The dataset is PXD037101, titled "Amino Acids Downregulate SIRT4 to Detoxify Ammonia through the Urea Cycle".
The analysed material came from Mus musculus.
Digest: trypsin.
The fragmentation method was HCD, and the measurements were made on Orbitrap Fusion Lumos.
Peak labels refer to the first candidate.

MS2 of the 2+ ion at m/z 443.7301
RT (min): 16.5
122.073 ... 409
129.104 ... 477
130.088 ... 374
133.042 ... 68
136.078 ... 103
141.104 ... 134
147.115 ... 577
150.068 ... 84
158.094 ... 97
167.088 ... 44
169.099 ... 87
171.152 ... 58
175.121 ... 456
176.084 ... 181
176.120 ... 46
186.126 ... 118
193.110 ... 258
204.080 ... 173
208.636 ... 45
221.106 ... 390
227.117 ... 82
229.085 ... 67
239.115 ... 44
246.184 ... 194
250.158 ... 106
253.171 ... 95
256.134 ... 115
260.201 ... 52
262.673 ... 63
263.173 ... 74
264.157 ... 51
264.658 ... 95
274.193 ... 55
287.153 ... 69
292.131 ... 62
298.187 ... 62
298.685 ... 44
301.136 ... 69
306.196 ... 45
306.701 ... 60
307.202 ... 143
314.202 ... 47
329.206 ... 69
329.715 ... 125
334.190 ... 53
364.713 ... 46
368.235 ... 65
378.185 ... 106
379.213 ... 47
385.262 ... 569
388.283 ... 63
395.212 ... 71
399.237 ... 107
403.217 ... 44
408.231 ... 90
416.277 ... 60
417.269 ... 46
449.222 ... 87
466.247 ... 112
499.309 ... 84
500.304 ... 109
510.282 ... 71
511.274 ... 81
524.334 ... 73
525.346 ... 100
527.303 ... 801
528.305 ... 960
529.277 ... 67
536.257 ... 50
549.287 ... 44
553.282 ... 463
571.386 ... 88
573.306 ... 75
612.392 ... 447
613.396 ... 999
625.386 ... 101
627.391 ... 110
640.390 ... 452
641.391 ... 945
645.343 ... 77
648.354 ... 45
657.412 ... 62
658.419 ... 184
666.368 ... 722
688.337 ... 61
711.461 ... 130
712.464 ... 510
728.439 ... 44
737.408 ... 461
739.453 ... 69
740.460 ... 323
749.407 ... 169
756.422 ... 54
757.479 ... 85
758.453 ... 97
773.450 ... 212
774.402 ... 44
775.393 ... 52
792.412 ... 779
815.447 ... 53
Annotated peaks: y1 175.12, y3 379.21, y4 466.25, y5 553.28, y6 666.37, y7 749.41, b2 221.11, b3 334.19, y1-NH3 158.09, y4-NH3 449.22, y5-NH3 536.26, y6-H2O 648.35, b4-H2O 403.22, a2 193.11, a3 306.20
Proposed peptide: HT[Dehydrated]LSSGFR, 90%
PTMs: dehydration on T2
Molecular formula: C39H59N13O11
Calculated mass: 885.4457 Da
Precursor error: -0.1 ppm
Backbone bonds with an ion: 6 of 7
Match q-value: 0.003
Source protein: Putative large ribosomal subunit protein eL32' (Rpl32-ps, P17932)
Location: 68-75
Taxon: Mus musculus